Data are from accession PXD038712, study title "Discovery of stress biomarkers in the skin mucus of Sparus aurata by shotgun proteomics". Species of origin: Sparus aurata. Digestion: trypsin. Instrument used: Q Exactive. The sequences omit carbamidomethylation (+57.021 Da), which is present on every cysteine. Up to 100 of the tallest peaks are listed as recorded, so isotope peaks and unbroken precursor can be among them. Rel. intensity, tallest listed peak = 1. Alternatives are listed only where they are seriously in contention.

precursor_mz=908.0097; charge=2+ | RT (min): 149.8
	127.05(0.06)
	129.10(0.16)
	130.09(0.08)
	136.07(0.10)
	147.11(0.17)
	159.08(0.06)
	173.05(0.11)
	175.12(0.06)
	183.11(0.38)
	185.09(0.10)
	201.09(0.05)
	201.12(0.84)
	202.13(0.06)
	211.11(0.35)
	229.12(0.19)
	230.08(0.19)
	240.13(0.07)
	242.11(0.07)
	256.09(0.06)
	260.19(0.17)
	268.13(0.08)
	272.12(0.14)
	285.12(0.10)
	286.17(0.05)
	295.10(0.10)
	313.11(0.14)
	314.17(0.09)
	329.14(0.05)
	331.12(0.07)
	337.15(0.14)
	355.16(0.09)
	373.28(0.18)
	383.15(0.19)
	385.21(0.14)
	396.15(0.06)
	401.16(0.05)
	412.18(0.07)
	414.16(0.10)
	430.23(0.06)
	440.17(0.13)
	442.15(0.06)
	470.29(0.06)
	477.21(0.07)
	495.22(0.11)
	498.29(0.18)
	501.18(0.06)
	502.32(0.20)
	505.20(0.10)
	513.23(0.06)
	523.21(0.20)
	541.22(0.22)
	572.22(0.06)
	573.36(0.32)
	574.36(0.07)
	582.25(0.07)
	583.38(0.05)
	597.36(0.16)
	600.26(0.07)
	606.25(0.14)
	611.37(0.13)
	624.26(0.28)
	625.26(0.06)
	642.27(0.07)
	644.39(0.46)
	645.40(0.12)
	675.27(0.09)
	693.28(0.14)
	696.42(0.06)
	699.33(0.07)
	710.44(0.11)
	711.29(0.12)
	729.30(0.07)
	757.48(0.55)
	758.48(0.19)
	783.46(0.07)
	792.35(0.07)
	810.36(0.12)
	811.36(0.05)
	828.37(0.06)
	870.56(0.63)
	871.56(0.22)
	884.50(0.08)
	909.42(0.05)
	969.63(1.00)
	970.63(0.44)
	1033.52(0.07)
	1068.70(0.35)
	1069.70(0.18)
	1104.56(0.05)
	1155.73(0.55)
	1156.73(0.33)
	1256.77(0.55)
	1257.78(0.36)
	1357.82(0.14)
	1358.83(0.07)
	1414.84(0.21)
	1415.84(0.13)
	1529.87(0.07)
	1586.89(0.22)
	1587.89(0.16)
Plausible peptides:
* EVGDGTTSVVILAAELLK [very strong, 99%]
PTMs: none
Theoretical neutral mass: 1814.0037 Da
Share of listed intensity explained: 71%
Bonds covered: 16 of 17
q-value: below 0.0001
Measured neutral mass: 1814.005 Da
Peak annotations: 147.11 (y1+), 260.19 (y2+), 373.28 (y3+), 502.32 (y4+), 573.36 (y5+), 644.39 (y6+), 757.48 (y7+), 870.56 (y8+), 969.63 (y9+), 1068.70 (y10+), 1155.73 (y11+), 1256.77 (y12+), 1357.82 (y13+), 1414.84 (y14+), 1529.87 (y15+), 1586.89 (y16+), 229.12 (b2+), 401.16 (b4+), 129.10 (y1-H2O+), 130.09 (y1-NH3+), 211.11 (b2-H2O+), 268.13 (b3-H2O+), 383.15 (b4-H2O+), 440.17 (b5-H2O+), 541.22 (b6-H2O+), 642.27 (b7-H2O+), 729.30 (b8-H2O+), 828.37 (b9-H2O+), 201.12 (a2+), 159.08 (int GT), 173.05 (int GD), 201.09 (int AE), 230.08 (int GDG), 272.12 (int VGD), 286.17 (int SVV), 314.17 (int AEL), 329.14 (int VGDG), 331.12 (int GDGT), 385.21 (int LAAE), 202.13 (a2+ 13C), 574.36 (y5+ 13C), 645.40 (y6+ 13C), 758.48 (y7+ 13C), 871.56 (y8+ 13C), 970.63 (y9+ 13C), 1069.70 (y10+ 13C), 1156.73 (y11+ 13C), 1257.78 (y12+ 13C), 1358.83 (y13+ 13C), 1415.84 (y14+ 13C), 1587.89 (y16+ 13C)